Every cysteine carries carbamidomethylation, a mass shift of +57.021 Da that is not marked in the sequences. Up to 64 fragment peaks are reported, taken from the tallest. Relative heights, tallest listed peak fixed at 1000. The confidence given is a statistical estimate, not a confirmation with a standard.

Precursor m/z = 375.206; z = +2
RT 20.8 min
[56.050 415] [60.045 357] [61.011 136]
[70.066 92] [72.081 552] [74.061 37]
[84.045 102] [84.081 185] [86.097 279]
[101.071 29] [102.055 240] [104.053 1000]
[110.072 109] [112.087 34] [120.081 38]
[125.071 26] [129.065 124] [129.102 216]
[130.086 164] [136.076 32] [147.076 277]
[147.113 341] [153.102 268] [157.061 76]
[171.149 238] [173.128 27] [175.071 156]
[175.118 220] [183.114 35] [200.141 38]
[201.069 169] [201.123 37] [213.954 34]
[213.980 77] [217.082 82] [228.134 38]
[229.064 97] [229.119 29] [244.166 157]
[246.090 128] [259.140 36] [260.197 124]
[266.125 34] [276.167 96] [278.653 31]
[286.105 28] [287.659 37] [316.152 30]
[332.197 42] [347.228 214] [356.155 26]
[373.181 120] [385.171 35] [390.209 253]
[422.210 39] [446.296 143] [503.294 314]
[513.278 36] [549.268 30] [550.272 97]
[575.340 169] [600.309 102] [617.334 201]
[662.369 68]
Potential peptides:
* SSEVSLK | 0.99
Formula: C31H56N8O13; Theoretical neutral mass: 748.3967 Da; Explained intensity: 42%; Bond coverage: 6 of 6; Taxon: Dreissena polymorpha; Precursor neutral mass: 748.397 Da; Residues whose order the peaks leave open: none
Ions assigned: 60.05 a1; 72.08 imm V; 84.05 imm E-H2O; 84.08 imm K-NH3; 86.10 imm L/I; 102.06 imm E; 129.10 y1-H2O; 130.09 y1-NH3; 147.08 a2; 147.11 y1; 157.06 b2-H2O; 175.07 b2; 260.20 y2; 286.11 b3-H2O; 316.15 internal-SEV; 347.23 y3; 385.17 b4-H2O; 446.30 y4; 575.34 y5; 662.37 y6

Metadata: The sample was prepared from Dreissena polymorpha. The proteins underwent trypsin digestion. Acquisition was done on Q Exactive.